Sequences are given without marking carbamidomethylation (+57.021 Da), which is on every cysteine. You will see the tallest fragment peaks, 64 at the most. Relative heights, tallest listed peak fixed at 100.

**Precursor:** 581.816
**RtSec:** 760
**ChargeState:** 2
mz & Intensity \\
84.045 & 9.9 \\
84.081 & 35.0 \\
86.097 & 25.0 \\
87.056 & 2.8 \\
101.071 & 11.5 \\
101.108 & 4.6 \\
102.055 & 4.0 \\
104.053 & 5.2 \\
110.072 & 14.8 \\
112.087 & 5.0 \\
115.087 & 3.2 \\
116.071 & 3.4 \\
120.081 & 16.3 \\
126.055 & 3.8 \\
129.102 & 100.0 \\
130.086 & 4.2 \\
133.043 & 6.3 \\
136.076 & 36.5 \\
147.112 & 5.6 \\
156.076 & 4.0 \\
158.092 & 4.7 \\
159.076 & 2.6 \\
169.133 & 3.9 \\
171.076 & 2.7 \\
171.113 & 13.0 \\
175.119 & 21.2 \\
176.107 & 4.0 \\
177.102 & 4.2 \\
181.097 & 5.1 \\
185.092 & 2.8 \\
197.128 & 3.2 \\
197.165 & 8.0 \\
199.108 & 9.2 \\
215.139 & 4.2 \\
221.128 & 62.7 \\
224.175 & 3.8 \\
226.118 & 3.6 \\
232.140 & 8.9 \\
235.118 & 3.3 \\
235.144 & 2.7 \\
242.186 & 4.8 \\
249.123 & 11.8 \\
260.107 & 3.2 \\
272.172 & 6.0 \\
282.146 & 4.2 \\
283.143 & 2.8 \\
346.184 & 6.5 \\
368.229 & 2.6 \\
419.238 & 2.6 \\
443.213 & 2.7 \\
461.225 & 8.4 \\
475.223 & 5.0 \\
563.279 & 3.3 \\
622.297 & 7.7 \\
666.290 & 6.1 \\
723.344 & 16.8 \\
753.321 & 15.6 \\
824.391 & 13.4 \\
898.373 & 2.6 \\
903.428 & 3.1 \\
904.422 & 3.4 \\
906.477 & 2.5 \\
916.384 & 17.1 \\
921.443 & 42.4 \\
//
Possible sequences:
#1 KIPTTFENGR - 99%
Mods: none | Formula: C51H83N15O16 | Intensity explained: 38% | Cleavages seen: 8 of 9 | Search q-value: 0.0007 | Taxon: Homo sapiens | Observed mass: 1161.617 Da | Peptide ends: one end was not made by the enzyme | Residues the ladder does not order: K1-I2
Fragment ions:
ion	m/z
y8	921.443
imm(K-17)	84.081
imm(L/I)	86.097
y1	175.119
y6	723.344
imm(F)	120.081
y7	824.391
imm(E-18)	84.045
y2	232.140
y8(2+)	461.225
y5	622.297
y3	346.184
y4	475.223
imm(R-17)	112.087
b2	242.186
y1-17	158.092
a1	101.108
imm(E)	102.055
b2-18	224.175
y8-17	904.422
y8-18	903.428
imm(N)	87.056

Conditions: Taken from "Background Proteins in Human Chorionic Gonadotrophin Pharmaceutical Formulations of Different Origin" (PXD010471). The sample was sourced from Homo sapiens. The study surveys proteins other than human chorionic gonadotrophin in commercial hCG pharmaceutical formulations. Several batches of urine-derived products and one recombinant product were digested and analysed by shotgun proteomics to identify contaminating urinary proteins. Formulations dissolved in 50 mM TEAB, reduced with DTT, alkylated with iodoacetamide, trypsin-digested overnight; LC-MS/MS on a Q Exactive. The protease used was trypsin. Fragmentation: HCD; instrument: Q Exactive.